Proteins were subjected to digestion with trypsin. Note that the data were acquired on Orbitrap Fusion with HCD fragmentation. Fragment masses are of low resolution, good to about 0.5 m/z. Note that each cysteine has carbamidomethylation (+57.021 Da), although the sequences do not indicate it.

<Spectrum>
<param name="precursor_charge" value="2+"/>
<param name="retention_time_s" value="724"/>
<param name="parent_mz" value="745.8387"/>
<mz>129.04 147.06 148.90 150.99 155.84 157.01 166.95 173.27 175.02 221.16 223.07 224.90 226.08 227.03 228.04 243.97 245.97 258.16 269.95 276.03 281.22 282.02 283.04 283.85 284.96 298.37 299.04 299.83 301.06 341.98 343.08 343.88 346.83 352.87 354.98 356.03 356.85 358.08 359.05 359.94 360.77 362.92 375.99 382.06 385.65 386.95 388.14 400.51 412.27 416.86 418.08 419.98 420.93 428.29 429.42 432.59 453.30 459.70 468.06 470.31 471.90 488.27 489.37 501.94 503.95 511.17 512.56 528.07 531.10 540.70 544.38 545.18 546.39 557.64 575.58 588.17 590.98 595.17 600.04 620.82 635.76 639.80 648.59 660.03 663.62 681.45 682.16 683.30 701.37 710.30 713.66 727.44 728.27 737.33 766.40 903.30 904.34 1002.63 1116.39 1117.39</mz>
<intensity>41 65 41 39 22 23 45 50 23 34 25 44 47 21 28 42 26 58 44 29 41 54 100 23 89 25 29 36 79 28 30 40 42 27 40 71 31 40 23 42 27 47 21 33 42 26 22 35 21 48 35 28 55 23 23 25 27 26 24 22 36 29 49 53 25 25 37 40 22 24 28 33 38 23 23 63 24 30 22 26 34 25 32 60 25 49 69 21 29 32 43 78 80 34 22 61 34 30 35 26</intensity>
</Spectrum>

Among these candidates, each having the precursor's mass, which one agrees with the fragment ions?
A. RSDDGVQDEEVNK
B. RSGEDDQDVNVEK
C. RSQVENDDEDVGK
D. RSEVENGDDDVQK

Final answer: B, RSGEDDQDVNVEK.

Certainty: 0.99
Ions assigned: {"129.04": "a_1 or y_1-18", "147.06": "y_1", "226.08": "b_2-18", "243.97": "b_2", "276.03": "y_2", "283.04": "b_3-18", "301.06": "b_3", "412.27": "b_4-18", "489.37": "y_4", "531.10": "y_9^2+", "545.18": "b_5", "588.17": "y_5", "903.30": "b_8", "904.34": "b_8 13C", "1116.39": "b_10", "1117.39": "b_10 13C"}